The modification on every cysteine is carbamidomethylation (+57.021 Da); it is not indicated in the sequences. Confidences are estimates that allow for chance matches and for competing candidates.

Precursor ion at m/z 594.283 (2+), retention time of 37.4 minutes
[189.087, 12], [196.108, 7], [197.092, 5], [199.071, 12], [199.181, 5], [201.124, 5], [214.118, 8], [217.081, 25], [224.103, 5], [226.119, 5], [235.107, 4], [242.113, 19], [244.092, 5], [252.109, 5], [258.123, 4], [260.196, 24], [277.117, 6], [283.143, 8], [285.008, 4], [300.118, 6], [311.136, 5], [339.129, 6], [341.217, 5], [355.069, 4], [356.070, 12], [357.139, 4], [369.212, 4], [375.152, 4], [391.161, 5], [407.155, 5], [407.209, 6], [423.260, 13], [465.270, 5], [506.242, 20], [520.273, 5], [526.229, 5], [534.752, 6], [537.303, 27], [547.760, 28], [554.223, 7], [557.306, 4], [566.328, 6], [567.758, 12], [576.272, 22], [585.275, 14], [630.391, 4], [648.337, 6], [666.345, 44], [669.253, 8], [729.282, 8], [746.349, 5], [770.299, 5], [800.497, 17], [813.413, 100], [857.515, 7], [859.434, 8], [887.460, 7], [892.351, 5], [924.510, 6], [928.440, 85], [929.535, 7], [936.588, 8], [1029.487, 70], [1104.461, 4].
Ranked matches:
1. GTTDFENYLK 0.99
Chemical formula: C53H78N12O19 | Calculated mass: 1186.5506 Da | Share of listed intensity explained: 64% | Backbone bonds with an ion: 7 of 9 | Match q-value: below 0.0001 | From protein: Putative complex I protein (CTHT_0052220, G0SDL6) | Taxon: Chaetomium thermophilum | Observed mass: 1186.551 Da
Peaks accounted for: [(813.413, "y6"), (928.440, "y7"), (1029.487, "y8"), (666.345, "y5"), (537.303, "y4"), (217.081, "TD internal"), (260.196, "y2"), (506.242, "y8-H2O²⁺"), (242.113, "b3-H2O"), (585.275, "p-H2O²⁺"), (423.260, "y3"), (199.071, "TD-H2O internal"), (189.087, "TD-CO internal"), (554.223, "FENY internal"), (407.209, "y6²⁺"), (648.337, "y5-H2O"), (277.117, "FE internal"), (407.155, "ENY internal"), (520.273, "y4-NH3"), (244.092, "EN internal"), (391.161, "FEN internal"), (357.139, "b4-H2O"), (375.152, "b4")]

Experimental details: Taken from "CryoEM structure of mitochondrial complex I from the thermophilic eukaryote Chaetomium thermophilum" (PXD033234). Organism of origin: Thermochaetoides thermophila. Purified complex I reduced with TCEP, alkylated with IAA, digested on S-Trap, C18 desalted; nanoLC on 50 cm C18 column, 45 min gradient, Orbitrap Fusion Lumos data-dependent HCD. Sample conditions: material: purified mitochondrial complex I. The enzyme used for digestion was trypsin. The spectra come from Orbitrap Fusion Lumos, and fragmentation was by HCD.